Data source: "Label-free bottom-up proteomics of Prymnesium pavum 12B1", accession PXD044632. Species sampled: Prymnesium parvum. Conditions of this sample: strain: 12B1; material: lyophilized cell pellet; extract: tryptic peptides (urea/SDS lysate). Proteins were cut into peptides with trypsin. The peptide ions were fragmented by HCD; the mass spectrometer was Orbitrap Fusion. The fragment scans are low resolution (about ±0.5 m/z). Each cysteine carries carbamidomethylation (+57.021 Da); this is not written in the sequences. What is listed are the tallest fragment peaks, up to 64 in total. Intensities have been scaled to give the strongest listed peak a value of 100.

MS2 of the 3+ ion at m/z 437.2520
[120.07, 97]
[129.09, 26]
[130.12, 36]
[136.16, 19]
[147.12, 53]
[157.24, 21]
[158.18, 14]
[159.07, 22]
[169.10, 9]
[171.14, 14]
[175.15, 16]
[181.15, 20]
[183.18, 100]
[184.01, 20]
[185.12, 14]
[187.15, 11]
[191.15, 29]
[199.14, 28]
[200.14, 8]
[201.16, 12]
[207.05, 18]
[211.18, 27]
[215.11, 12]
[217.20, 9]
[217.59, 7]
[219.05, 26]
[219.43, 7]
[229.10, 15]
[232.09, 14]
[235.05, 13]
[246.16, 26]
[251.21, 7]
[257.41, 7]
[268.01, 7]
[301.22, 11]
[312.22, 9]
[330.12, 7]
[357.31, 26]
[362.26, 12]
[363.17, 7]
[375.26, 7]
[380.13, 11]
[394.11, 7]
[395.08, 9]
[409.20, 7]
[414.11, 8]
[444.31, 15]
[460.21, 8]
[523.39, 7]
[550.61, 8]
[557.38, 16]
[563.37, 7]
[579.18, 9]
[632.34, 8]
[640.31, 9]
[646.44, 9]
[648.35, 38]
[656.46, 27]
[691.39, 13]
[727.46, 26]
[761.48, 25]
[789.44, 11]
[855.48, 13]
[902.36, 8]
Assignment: PLPTLHELYVK
Confidence: 0.98
Mods: none | Monoisotopic mass: 1308.7442 Da | Precursor error: -7.6 ppm | Explained intensity: 27% | Bonds covered: 4 of 10 | From protein: Transmembrane protein (AB1Y20_015542, A0AB34JYS9) | Location: 2-12 | Organism: Prymnesium parvum | Neutral mass: 1308.734 Da
Fragment annotation:
m/z 183.18: a2
m/z 147.12: y1
m/z 130.12: y1-NH3
m/z 211.18: b2
m/z 246.16: y2
m/z 129.09: y1-H2O
m/z 136.16: imm(Y)
m/z 395.08: y6^2 or b7^2
m/z 550.61: y9^2
m/z 330.12: b6^2